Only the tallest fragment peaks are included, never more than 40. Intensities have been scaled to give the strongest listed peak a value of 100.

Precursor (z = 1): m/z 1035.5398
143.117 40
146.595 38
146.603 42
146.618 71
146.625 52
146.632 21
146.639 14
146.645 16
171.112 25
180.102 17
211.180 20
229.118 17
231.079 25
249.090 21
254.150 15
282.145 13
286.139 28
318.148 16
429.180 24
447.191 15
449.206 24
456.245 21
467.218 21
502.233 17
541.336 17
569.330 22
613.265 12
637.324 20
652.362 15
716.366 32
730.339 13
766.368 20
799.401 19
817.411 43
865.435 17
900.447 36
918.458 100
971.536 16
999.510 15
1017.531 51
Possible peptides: {"GIVEGLM(ox)TTV": "99%"}
Elemental formula: C44H78N10O16S | Calculated mass: 1034.5318 Da | Mass error: +0.7 ppm | Cleavages seen: 8 of 9 | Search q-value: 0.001 | Observed mass: 1034.533 Da
Fragment matches: a2 143.117, b2 171.112, VE internal 229.118, M(ox)T-H2O internal 231.079, M(ox)T internal 249.090, VEG internal 286.139, GLM(ox) internal 318.148, EGLM(ox) internal 447.191, y4-H2O 449.206, b5 456.245, y4 467.218, a6 541.336, b6 569.330, y6 637.324, b7-CH4SO 652.362, b7 716.366, y7 766.368, b8-H2O 799.401, b8 817.411, y8 865.435, b9-H2O 900.447, b9 918.458, precursor-CH4SO 971.536, precursor-H2O 1017.531

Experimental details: The biological source of the sample is Homo sapiens. Sample details: run type: fraction series; strain: SK-N-MC expressing HLA-A*02:01; material: cells; health: Ewing sarcoma; treatment: untreated; extract: HLA class I peptides (bb7.2 immunoprecipitation); fraction: 9. The peptides went into the measurement without being digested by a protease. Acquisition was done on Orbitrap Fusion.